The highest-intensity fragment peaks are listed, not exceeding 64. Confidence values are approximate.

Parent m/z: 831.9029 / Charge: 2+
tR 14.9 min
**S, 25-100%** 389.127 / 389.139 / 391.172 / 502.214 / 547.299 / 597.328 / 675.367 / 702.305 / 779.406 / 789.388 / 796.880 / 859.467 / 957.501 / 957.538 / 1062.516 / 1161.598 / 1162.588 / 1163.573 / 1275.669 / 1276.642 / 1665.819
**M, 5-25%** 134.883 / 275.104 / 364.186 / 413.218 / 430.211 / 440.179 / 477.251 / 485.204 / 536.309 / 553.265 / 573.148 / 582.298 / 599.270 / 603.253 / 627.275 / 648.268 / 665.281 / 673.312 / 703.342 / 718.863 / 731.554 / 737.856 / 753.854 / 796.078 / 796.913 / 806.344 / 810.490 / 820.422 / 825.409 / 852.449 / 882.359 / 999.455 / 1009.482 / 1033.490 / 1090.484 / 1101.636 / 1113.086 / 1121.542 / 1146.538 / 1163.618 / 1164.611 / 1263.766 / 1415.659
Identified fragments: 1161.60 -> y9, 779.41 -> y6, 389.13 -> b3, 502.21 -> b4, 599.27 -> b5, 536.31 -> y4, 999.46 -> b8
Candidates:
  [+57.0215]-TDDIPVWDQEFLK | 0.60
  something else | 0.40

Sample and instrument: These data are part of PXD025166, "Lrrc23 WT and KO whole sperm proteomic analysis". Sample: Mus musculus. Sample conditions: material: sperm; genotype: wild type; extract: urea lysate, trypsin digest. Digestion was done with trypsin. Measurements were performed with timsTOF Pro as the instrument.